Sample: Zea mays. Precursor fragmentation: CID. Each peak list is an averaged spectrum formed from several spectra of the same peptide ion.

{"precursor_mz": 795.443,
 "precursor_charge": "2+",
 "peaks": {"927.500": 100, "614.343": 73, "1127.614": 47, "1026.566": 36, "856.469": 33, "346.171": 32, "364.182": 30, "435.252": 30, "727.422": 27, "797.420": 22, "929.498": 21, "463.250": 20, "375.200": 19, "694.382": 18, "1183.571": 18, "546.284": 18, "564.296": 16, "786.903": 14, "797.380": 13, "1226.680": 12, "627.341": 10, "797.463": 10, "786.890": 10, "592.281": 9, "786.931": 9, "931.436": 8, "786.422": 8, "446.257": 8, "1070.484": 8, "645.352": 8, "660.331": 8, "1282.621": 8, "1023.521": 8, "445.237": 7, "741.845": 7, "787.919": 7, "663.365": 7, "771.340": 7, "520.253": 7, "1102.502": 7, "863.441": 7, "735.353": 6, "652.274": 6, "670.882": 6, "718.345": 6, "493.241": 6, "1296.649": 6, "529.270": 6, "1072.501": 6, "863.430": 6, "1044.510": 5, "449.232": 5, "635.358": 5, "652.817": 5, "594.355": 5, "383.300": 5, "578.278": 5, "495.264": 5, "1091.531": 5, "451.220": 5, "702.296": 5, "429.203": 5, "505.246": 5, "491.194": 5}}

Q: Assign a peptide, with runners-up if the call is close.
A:
- YSLVTVAEIPAEGLK | almost certain

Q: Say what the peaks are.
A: y9 at 927.500; y6 at 614.343; y11 at 1127.614; y10 at 1026.566; y8 at 856.469; b3-H2O at 346.171; b3 at 364.182; a4 at 435.252; y7 at 727.422; b4 at 463.250; b5-H2O at 546.284; b5 at 564.296; y12 at 1226.680; precursor-NH3^2 at 786.931; precursor-H2O^2 at 786.422; y4 at 446.257; b6-H2O at 645.352; b4-H2O at 445.237; b6 at 663.365; b8 at 863.441

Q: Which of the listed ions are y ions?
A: y4, y6, y7, y8, y9, y10, y11 and y12.

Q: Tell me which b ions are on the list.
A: b3, b4, b5, b6 and b8.

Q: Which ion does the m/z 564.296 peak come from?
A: It is b5 at m/z 564.296: the first 5 residues (YSLVT), charge 1+.

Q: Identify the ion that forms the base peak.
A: That's y9 at m/z 927.500, in other words the last 9 residues (AEIPAEGLK), charge 1+.